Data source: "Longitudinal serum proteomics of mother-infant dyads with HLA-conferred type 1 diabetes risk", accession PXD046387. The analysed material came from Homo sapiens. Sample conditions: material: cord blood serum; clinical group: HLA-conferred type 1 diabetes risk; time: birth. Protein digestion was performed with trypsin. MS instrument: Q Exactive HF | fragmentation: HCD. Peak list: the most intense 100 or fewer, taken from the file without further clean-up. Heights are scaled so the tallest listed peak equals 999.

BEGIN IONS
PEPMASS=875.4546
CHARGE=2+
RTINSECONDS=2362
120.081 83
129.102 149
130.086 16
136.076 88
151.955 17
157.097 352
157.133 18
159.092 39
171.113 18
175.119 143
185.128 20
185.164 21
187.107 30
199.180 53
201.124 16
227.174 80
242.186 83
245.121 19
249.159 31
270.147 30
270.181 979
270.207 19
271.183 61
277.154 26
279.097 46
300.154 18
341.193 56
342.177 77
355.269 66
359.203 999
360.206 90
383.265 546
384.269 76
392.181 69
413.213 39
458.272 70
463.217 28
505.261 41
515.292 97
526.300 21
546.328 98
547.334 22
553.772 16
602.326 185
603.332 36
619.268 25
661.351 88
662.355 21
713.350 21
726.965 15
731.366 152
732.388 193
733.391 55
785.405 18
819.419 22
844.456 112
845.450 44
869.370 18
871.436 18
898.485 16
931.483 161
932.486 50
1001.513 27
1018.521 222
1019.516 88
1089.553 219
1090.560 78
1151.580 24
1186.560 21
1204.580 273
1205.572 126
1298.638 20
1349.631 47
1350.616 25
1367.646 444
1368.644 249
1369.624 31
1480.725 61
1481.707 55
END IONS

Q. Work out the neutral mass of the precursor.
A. First m/z − 1.00728, then × 2: 1748.895 Da.

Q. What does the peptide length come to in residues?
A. 16 residues.

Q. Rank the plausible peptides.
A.
* [+43.0058]-LLIYDASSLESGVPSR - 90%

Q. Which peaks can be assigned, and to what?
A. a1 (129.102), imm(Y) (136.076), b1 (157.097), y1 (175.119), LI-28 internal (199.180), SL internal (201.124), LI internal (227.174), a2 (242.186), y2-17 (245.121), IY-28 internal (249.159), b2 (270.181), b2 isotope (271.183), IY internal (277.154), YD internal (279.097), y3-18 (341.193), y3-17 (342.177), a3 (355.269), y3 (359.203), y3 isotope (360.206), b3 (383.265), b3 isotope (384.269), IYD internal (392.181), y4 (458.272), IYDA internal (463.217), y5 (515.292), b4 (546.328), b4 isotope (547.334), y6 (602.326), y6 isotope (603.332), b5 (661.351), b5 isotope (662.355), y7-18 (713.350), y7 (731.366), b6 (732.388), b6 isotope (733.391), b7 (819.419), y8 (844.456), y9 (931.483), y9 isotope (932.486), y10 (1018.521), y10 isotope (1019.516), y11 (1089.553), y11 isotope (1090.560), y12-18 (1186.560), y12 (1204.580), y13-18 (1349.631), y13-17 (1350.616), y13 (1367.646), y13 isotope (1368.644), y14 (1480.725)

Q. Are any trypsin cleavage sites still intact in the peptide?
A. None present.

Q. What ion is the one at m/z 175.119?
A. m/z 175.119 corresponds to y1, i.e. the last residue (R), charge 1+.